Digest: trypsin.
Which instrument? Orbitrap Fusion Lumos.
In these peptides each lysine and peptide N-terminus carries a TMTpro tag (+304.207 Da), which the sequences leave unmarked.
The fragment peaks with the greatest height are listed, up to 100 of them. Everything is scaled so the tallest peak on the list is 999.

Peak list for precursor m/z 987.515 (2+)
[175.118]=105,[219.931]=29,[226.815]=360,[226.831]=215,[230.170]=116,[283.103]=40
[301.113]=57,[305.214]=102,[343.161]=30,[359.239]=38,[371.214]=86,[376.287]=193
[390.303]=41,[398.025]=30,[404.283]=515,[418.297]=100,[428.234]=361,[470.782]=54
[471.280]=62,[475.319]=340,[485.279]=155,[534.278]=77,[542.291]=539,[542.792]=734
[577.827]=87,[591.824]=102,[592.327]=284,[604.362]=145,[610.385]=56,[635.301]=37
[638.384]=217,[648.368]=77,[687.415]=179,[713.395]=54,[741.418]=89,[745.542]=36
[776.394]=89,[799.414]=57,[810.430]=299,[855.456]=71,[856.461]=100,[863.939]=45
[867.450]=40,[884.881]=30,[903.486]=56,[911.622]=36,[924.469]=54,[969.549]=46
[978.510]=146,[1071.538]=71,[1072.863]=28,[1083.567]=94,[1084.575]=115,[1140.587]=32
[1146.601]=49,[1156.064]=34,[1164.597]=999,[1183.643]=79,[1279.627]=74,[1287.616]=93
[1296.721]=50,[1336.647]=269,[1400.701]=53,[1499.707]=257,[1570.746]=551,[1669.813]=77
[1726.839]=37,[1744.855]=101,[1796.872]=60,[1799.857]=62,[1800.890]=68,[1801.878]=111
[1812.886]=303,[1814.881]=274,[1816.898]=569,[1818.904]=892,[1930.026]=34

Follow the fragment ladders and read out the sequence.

The precursor ion at m/z 987.515 carries charge 2+, so its neutral mass is 1973.015 Da.

The y ions, taken from the C-terminus, build up from water plus a proton (19.018):
y1 175.118: +156.100 = R
y3 359.239: +184.121 = a gap that fits A + L/I (order open)
y(n) 687.415: +328.176 = a gap of unknown composition
y(n) 903.486: +216.071 = a gap that fits D + T, or E + S (order open)
y(n) 1164.597: +261.111 = a gap that fits F + N (order open)
y(n) 1279.627: +115.030 = D
y(n) 1336.647: +57.020 = G
y(n) 1499.707: +163.060 = Y
y(n) 1570.746: +71.039 = A
Between the last y ion and the whole peptide (MH+): 403.28 = V with the terminal +304.21

b ladder, read from the N-terminal end, beginning with a proton (1.007):
b1 404.283: +403.276 = V with the terminal +304.21
b2 475.319: +71.036 = A
b3 638.384: +163.065 = Y
b5 810.430: +172.046 = a gap that fits D + G (order open)
b6 867.450: +57.020 = G
b7 924.469: +57.019 = G
b8 1071.538: +147.069 = F
b10 1287.616: +216.078 = a gap that fits C + L/I, or D + T, or E + S (order open)
b11 1400.701: +113.085 = L/I

b 1400.701 plus y 359.239 differs from the neutral mass plus two protons by 215.09 = a gap that fits N + T, or Q + S (order open)

These steps get as far as VAYGDGGF<gap 216.078>L<gap 215.09><gap 184.121>R, leaving the gaps open. L stands for leucine or isoleucine, which have the same mass.

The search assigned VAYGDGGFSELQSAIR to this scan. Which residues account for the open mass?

216.078: SE, 216.075 by calculation
215.09: QS, 215.091 by calculation
184.121: AI, 184.121 by calculation
Total: 1973.018 Da calculated, 1973.015 Da from the precursor.

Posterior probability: 99%
Peak annotations: 175.12 = y1, 359.24 = y3, 687.42 = y6, 903.49 = y8, 1164.60 = y11, 1279.63 = y12, 1336.65 = y13, 1499.71 = y14, 1570.75 = y15, 404.28 = b1, 475.32 = b2, 638.38 = b3, 810.43 = b5, 867.45 = b6, 924.47 = b7, 1071.54 = b8, 1287.62 = b10, 1400.70 = b11, 1669.81 = b14-NH3, 376.29 = a1, 610.39 = a3, 978.51 = precursor-H2O 2+, 305.21 = whole tag